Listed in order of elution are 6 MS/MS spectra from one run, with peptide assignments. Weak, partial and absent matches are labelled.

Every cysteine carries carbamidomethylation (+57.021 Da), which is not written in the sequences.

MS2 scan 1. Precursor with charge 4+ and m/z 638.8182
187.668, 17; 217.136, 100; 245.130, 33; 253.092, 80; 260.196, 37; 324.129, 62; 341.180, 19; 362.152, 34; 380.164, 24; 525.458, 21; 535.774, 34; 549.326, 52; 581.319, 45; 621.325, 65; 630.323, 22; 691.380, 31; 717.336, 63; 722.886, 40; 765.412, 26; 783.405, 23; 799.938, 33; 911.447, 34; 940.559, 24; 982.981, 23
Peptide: MLAGLTGSPCKEVHGPAKPGEQMR as its M+1 isotope
Match probability: 60%
Lower-ranked matches: other (40%)
Marked peaks:
187.668, 17 ?; 217.136, 100 a2; 245.130, 33 b2; 253.092, 80 ?; 260.196, 37 ?; 324.129, 62 ?; 341.180, 19 ?; 362.152, 34 ?; 380.164, 24 ?; 525.458, 21 ?; 535.774, 34 y10(2+); 549.326, 52 ?; 581.319, 45 ?; 621.325, 65 ?; 630.323, 22 ?; 691.380, 31 ?; 717.336, 63 y6; 722.886, 40 ?; 765.412, 26 ?; 783.405, 23 ?; 799.938, 33 ?; 911.447, 34 ?; 940.559, 24 ?; 982.981, 23 y18(2+)

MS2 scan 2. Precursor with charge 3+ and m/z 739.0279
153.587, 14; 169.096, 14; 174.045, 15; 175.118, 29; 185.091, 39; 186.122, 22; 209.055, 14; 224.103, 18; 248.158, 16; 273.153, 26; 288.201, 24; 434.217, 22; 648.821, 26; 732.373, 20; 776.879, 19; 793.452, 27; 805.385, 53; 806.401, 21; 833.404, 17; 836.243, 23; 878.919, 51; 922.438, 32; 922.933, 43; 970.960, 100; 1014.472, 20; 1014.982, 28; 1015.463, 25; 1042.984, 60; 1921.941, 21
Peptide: KGSPSFGAWYGTELSAENRR as its M+2 isotope
Match probability: 90%
Lower-ranked matches: none close
Marked peaks:
153.587, 14 ?; 169.096, 14 b2-17; 174.045, 15 ?; 175.118, 29 y1; 185.091, 39 internal SP; 186.122, 22 b2; 209.055, 14 ?; 224.103, 18 ?; 248.158, 16 ?; 273.153, 26 b3; 288.201, 24 ?; 434.217, 22 ?; 648.821, 26 ?; 732.373, 20 b8; 776.879, 19 y13(2+); 793.452, 27 ?; 805.385, 53 y14(2+); 806.401, 21 ?; 833.404, 17 ?; 836.243, 23 ?; 878.919, 51 y15(2+); 922.438, 32 y16(2+); 922.933, 43 y16(2+) iso1; 970.960, 100 y17(2+); 1014.472, 20 y18(2+); 1014.982, 28 y18(2+) iso1; 1015.463, 25 ?; 1042.984, 60 y19(2+); 1921.941, 21 ?

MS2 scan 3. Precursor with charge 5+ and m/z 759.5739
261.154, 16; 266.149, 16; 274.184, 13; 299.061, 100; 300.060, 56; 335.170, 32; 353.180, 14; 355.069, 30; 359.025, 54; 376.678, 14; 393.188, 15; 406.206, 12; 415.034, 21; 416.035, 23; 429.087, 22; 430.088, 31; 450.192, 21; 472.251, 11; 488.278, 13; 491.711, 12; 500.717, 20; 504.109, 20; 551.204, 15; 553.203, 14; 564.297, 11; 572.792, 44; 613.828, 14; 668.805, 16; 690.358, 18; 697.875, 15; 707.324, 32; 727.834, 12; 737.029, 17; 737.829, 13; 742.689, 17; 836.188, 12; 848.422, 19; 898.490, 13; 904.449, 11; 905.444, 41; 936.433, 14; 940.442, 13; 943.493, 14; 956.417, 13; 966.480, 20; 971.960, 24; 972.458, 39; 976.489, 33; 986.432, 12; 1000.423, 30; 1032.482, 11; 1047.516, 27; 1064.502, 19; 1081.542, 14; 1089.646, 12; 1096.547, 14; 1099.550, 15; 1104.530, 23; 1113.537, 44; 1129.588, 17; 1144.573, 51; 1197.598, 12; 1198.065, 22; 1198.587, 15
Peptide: DRSHAAGGM(ox)TPPAALTPSHAPSVPAPSAPAAGSAAMNINK as its M+1 isotope
Match probability: 90%
Lower-ranked matches: none close
Marked peaks:
261.154, 16 y2; 266.149, 16 internal PPA; 274.184, 13 ?; 299.061, 100 ?; 300.060, 56 ?; 335.170, 32 ?; 353.180, 14 internal PAPS; 355.069, 30 ?; 359.025, 54 ?; 376.678, 14 b8(2+); 393.188, 15 internal PSHA; 406.206, 12 ?; 415.034, 21 ?; 416.035, 23 ?; 429.087, 22 ?; 430.088, 31 ?; 450.192, 21 b9(2+); 472.251, 11 ?; 488.278, 13 y4; 491.711, 12 b10-18(2+); 500.717, 20 b10(2+); 504.109, 20 ?; 551.204, 15 ?; 553.203, 14 ?; 564.297, 11 ?; 572.792, 44 y12(2+); 613.828, 14 ?; 668.805, 16 b14(2+); 690.358, 18 y6; 697.875, 15 ?; 707.324, 32 ?; 727.834, 12 ?; 737.029, 17 ?; 737.829, 13 ?; 742.689, 17 b23(3+); 836.188, 12 ?; 848.422, 19 y8; 898.490, 13 ?; 904.449, 11 ?; 905.444, 41 y9; 936.433, 14 b19(2+); 940.442, 13 ?; 943.493, 14 ?; 956.417, 13 ?; 966.480, 20 ?; 971.960, 24 b20(2+); 972.458, 39 b20(2+) iso1; 976.489, 33 y10; 986.432, 12 ?; 1000.423, 30 b10; 1032.482, 11 ?; 1047.516, 27 y11; 1064.502, 19 ?; 1081.542, 14 ?; 1089.646, 12 ?; 1096.547, 14 ?; 1099.550, 15 ?; 1104.530, 23 b23-18(2+); 1113.537, 44 b23(2+); 1129.588, 17 ?; 1144.573, 51 y12; 1197.598, 12 b25(2+); 1198.065, 22 ?; 1198.587, 15 y13-17

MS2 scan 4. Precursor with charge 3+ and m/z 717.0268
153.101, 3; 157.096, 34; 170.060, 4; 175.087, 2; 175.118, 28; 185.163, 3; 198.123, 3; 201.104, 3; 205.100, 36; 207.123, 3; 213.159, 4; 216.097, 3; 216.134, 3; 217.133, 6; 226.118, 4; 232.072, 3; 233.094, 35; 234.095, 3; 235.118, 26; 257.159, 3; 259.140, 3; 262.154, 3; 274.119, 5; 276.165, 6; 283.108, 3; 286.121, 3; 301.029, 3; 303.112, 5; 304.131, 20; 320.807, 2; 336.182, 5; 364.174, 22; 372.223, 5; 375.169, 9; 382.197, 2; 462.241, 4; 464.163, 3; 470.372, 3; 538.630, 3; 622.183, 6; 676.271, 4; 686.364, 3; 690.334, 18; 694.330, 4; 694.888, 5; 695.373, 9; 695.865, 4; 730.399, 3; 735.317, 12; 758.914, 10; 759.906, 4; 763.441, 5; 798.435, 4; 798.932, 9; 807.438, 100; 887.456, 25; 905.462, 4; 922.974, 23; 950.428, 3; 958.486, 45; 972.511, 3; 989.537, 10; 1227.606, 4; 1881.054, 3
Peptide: TMAACPGAGSVRPESAAFLVR as its M+1 isotope
Match probability: 99%
Lower-ranked matches: none close
Marked peaks:
153.101, 3 ?; 157.096, 34 ?; 170.060, 4 ?; 175.087, 2 ?; 175.118, 28 y1; 185.163, 3 internal LV-28; 198.123, 3 ?; 201.104, 3 ?; 205.100, 36 a2; 207.123, 3 ?; 213.159, 4 internal LV; 216.097, 3 internal AGS; 216.134, 3 ?; 217.133, 6 ?; 226.118, 4 internal PGA; 232.072, 3 internal AC; 233.094, 35 b2; 234.095, 3 ?; 235.118, 26 ?; 257.159, 3 y2-17; 259.140, 3 ?; 262.154, 3 ?; 274.119, 5 internal MAA; 276.165, 6 ?; 283.108, 3 ?; 286.121, 3 b3-18; 301.029, 3 ?; 303.112, 5 internal AAC; 304.131, 20 b3; 320.807, 2 ?; 336.182, 5 ?; 364.174, 22 ?; 372.223, 5 ?; 375.169, 9 b4; 382.197, 2 ?; 462.241, 4 ?; 464.163, 3 ?; 470.372, 3 ?; 538.630, 3 ?; 622.183, 6 ?; 676.271, 4 ?; 686.364, 3 y13-17(2+); 690.334, 18 ?; 694.330, 4 ?; 694.888, 5 y13(2+); 695.373, 9 ?; 695.865, 4 ?; 730.399, 3 y14(2+); 735.317, 12 ?; 758.914, 10 y15(2+); 759.906, 4 ?; 763.441, 5 y7; 798.435, 4 y16-18(2+); 798.932, 9 y16-17(2+); 807.438, 100 y16(2+); 887.456, 25 y17(2+); 905.462, 4 ?; 922.974, 23 y18(2+); 950.428, 3 ?; 958.486, 45 y19(2+); 972.511, 3 y9-17; 989.537, 10 y9; 1227.606, 4 ?; 1881.054, 3 ?

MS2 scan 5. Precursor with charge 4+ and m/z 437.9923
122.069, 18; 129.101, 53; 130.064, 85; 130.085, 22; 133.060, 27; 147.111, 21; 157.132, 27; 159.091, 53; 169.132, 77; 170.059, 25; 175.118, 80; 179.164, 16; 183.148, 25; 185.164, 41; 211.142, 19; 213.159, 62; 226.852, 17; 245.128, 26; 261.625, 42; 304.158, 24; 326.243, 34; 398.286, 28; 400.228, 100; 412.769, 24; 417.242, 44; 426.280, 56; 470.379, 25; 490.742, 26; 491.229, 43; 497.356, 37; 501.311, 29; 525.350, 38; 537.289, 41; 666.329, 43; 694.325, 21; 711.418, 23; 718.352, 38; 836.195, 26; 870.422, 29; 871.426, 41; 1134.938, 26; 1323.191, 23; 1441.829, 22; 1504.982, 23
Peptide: LVILPVDQGFEHGPAR as its M+1 isotope
Match probability: 90%
Lower-ranked matches: none close
Marked peaks:
122.069, 18 ?; 129.101, 53 ?; 130.064, 85 ?; 130.085, 22 ?; 133.060, 27 ?; 147.111, 21 ?; 157.132, 27 ?; 159.091, 53 ?; 169.132, 77 ?; 170.059, 25 ?; 175.118, 80 y1; 179.164, 16 ?; 183.148, 25 ?; 185.164, 41 a2; 211.142, 19 ?; 213.159, 62 b2; 226.852, 17 ?; 245.128, 26 ?; 261.625, 42 ?; 304.158, 24 ?; 326.243, 34 b3; 398.286, 28 ?; 400.228, 100 y4; 412.769, 24 ?; 417.242, 44 ?; 426.280, 56 ?; 470.379, 25 ?; 490.742, 26 ?; 491.229, 43 y9-17(2+); 497.356, 37 ?; 501.311, 29 ?; 525.350, 38 ?; 537.289, 41 y5; 666.329, 43 y6; 694.325, 21 ?; 711.418, 23 ?; 718.352, 38 ?; 836.195, 26 ?; 870.422, 29 y8; 871.426, 41 y8 iso1; 1134.938, 26 ?; 1323.191, 23 ?; 1441.829, 22 ?; 1504.982, 23 ?

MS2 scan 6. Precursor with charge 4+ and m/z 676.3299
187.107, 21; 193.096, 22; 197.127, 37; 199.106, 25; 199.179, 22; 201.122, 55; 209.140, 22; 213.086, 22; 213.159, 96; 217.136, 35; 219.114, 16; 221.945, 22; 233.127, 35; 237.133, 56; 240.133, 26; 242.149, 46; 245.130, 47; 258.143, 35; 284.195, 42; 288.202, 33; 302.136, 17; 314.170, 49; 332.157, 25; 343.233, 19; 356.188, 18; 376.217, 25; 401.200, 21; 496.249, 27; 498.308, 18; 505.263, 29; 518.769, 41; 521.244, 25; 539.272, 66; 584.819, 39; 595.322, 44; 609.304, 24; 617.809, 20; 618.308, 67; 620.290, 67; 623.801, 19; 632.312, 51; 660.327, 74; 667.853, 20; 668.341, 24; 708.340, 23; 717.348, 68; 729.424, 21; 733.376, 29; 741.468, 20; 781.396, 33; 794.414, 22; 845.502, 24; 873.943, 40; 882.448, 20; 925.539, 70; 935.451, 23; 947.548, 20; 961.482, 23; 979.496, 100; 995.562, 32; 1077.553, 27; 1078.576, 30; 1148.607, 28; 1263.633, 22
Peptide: HVVKPDAGGTDWPYAQPTWVFSSR as its M+1 isotope
Match probability: 85%
Lower-ranked matches: HVVKPDAGGTDWPYAQ(deam)PTWVFSSR (5%)
The 1 Da shift has two readings: isotope or deamidation.
Marked peaks (top candidate):
187.107, 21 ?; 193.096, 22 ?; 197.127, 37 ?; 199.106, 25 ?; 199.179, 22 ?; 201.122, 55 ?; 209.140, 22 a2; 213.086, 22 ?; 213.159, 96 ?; 217.136, 35 ?; 219.114, 16 ?; 221.945, 22 ?; 233.127, 35 ?; 237.133, 56 b2; 240.133, 26 ?; 242.149, 46 ?; 245.130, 47 ?; 258.143, 35 ?; 284.195, 42 ?; 288.202, 33 ?; 302.136, 17 ?; 314.170, 49 ?; 332.157, 25 y3-17; 343.233, 19 ?; 356.188, 18 ?; 376.217, 25 ?; 401.200, 21 ?; 496.249, 27 y4; 498.308, 18 ?; 505.263, 29 ?; 518.769, 41 ?; 521.244, 25 ?; 539.272, 66 b11(2+); 584.819, 39 ?; 595.322, 44 y5; 609.304, 24 ?; 617.809, 20 ?; 618.308, 67 ?; 620.290, 67 ?; 623.801, 19 b12-17(2+); 632.312, 51 b12(2+); 660.327, 74 ?; 667.853, 20 ?; 668.341, 24 ?; 708.340, 23 ?; 717.348, 68 ?; 729.424, 21 ?; 733.376, 29 ?; 741.468, 20 ?; 781.396, 33 y6; 794.414, 22 ?; 845.502, 24 ?; 873.943, 40 ?; 882.448, 20 y7; 925.539, 70 ?; 935.451, 23 ?; 947.548, 20 ?; 961.482, 23 y8-18; 979.496, 100 y8; 995.562, 32 ?; 1077.553, 27 b11; 1078.576, 30 ?; 1148.607, 28 ?; 1263.633, 22 b12

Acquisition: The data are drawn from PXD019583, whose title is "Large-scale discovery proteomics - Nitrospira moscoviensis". Sample from Nitrospira moscoviensis. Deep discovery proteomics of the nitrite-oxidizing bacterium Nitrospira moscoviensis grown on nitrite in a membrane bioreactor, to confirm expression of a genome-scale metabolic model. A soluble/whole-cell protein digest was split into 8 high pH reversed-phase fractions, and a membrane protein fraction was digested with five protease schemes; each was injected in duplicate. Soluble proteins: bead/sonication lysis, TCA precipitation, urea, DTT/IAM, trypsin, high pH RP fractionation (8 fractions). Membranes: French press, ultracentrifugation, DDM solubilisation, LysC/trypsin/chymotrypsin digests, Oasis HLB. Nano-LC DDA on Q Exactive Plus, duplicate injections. Sample conditions: run type: fraction series; strain: M-1; genome: NZ_CP011801.1; material: cells; medium: NOB mineral salts medium with nitrite; setting: membrane bioreactor, steady state; extract: soluble protein fraction, high pH reversed-phase fractionated; fraction: high pH fraction 6. Cleavage enzyme: trypsin.